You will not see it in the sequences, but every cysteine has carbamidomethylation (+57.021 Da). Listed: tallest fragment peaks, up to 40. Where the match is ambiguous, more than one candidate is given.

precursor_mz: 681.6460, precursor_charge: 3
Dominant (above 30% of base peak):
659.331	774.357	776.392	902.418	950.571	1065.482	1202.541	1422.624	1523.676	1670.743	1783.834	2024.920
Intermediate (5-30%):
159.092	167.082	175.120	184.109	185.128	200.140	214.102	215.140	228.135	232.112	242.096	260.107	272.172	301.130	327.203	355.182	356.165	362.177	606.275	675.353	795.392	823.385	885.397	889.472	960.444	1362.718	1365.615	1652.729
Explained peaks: 175.120: y1, 232.112: a2, 242.096: b2-H2O, 260.107: b2, 301.130: int(YH), 355.182: b3-H2O, 356.165: b3-NH3, 659.331: y6, 774.357: y7, 823.385: b7-H2O, 885.397: y8-NH3, 902.418: y8, 960.444: b8-H2O, 1065.482: y9, 1202.541: y10, 1365.615: y11, 1422.624: y12, 1523.676: y13, 1652.729: y14-H2O, 1670.743: y14, 1783.834: y15
Best match: QMLFTGYHYQDGPCAVR
Match probability: 0.99
Modifications: only the fixed ones
Theoretical neutral mass: 2041.9139 Da
Precursor error: +1.1 ppm
Backbone bonds with an ion: 11 of 16
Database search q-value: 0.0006
Source protein: 1-deoxy-D-xylulose-5-phosphate synthase (dxs, A0A7H8UK15)
Residues: 459-475
Precursor neutral mass: 2041.916 Da

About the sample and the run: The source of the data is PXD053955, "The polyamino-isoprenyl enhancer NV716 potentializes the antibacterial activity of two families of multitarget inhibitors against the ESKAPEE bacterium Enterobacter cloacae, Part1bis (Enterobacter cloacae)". Sampled organism(s): Enterobacter cloacae. Sample conditions: strain: ATCC 23355; material: cell lysate; extract: streptavidin enrichment of click-labelled proteins. Digestion: trypsin. For these measurements the instrument was Q Exactive Plus. Peaks come from MaxQuant's processed lists, in which most multiply charged fragments are given as 1+.